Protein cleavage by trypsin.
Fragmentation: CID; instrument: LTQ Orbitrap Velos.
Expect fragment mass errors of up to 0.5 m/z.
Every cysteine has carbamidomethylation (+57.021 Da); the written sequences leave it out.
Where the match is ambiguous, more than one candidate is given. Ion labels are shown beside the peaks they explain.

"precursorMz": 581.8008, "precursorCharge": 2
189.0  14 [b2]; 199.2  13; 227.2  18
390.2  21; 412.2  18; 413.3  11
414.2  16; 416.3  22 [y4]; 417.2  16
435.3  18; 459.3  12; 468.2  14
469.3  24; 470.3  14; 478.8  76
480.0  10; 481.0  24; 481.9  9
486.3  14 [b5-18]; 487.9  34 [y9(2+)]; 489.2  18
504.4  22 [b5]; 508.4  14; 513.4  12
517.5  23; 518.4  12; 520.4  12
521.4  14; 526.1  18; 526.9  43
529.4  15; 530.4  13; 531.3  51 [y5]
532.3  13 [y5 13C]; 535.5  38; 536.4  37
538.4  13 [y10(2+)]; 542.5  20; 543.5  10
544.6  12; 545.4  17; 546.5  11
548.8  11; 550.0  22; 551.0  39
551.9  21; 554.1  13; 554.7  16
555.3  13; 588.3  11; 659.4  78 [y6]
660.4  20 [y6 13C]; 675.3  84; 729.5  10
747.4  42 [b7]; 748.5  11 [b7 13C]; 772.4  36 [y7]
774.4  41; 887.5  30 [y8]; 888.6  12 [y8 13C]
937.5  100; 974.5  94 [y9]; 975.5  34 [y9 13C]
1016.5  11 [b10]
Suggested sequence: STSDLQDGLVK (prob. 99%)
Mass error: -0.6 ppm; Bond coverage: 8 of 10; Precursor neutral mass: 1161.587 Da; Order taken from the database: G8-V10